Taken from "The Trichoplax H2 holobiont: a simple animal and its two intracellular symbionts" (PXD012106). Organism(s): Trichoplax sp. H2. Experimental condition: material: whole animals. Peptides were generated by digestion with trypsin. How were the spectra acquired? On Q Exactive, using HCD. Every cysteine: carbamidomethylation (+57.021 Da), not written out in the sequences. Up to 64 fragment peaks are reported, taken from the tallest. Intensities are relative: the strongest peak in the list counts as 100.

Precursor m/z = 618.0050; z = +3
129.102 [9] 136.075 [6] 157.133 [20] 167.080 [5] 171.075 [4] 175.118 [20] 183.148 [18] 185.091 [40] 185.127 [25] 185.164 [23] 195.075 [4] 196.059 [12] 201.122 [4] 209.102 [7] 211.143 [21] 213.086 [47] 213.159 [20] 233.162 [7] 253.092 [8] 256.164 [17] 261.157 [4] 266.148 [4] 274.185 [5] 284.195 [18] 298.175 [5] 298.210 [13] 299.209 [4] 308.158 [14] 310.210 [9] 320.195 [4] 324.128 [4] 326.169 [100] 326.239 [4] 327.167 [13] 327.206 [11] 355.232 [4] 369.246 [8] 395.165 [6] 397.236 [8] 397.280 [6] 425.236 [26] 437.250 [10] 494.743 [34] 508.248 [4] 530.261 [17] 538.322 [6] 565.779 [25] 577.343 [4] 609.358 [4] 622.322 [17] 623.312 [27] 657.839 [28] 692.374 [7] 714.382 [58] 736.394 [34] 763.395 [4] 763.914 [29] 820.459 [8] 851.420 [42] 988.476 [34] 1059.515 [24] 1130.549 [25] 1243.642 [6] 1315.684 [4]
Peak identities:
* 136.075 = immonium Y
* 157.133 = internal-LA-CO
* 175.118 = y1
* 183.148 = internal-PL-CO
* 185.091 = a2
* 185.127 = internal-LA
* 185.164 = internal-LV-CO
* 195.075 = b2-H2O
* 209.102 = internal-AH
* 211.143 = internal-PL
* 213.086 = b2
* 213.159 = internal-LV
* 253.092 = internal-HD
* 256.164 = internal-AIA
* 274.185 = y2
* 284.195 = internal-VLA
* 298.175 = a3
* 298.210 = internal-LAI
* 308.158 = b3-H2O
* 310.210 = internal-PLV
* 324.128 = internal-AHD
* 326.169 = b3
* 326.239 = internal-LVL
* 369.246 = internal-LAIA
* 395.165 = internal-AAHD
* 397.280 = internal-LVLA
* 425.236 = b4
* 437.250 = y3
* 494.743 = y8++
* 530.261 = y9++
* 538.322 = b5
* 565.779 = y10++
* 609.358 = b6
* 622.322 = y11++
* 623.312 = y5
* 657.839 = y12++
* 714.382 = y13++
* 736.394 = y6
* 763.914 = y14++
* 820.459 = y15++
* 851.420 = y7
* 988.476 = y8
* 1059.515 = y9
* 1130.549 = y10
* 1243.642 = y11
First choice: DPLVLAIAAHDIGEYVR
Probability correct: 99%
Chemical formula: C84H134N22O25 | Monoisotopic mass: 1850.9890 Da | Precursor mass error: +2.2 ppm | Matched intensity: 89% | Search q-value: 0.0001 | Stretches of unproven order: D1-P2, G13-E14